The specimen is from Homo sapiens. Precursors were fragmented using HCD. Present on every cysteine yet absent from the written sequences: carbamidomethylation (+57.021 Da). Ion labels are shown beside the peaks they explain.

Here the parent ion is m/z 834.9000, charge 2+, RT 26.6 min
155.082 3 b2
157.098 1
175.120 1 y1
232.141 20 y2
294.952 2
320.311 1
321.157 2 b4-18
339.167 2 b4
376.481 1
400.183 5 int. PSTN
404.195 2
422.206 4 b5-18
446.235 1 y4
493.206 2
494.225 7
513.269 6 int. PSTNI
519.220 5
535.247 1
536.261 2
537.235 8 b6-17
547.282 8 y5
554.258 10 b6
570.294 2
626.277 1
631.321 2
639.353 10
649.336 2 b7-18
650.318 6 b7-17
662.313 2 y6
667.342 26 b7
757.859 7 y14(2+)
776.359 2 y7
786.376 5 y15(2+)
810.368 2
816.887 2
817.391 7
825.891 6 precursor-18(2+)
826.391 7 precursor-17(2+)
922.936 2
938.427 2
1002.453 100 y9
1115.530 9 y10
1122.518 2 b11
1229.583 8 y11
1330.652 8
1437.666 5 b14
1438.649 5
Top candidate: PGPSTNIPENDTVDGR (confidence 99%)
PTMs: none
Mass error: +6.2 ppm
Matched intensity: 80%
Bond coverage: 12 of 15
Taxon: Homo sapiens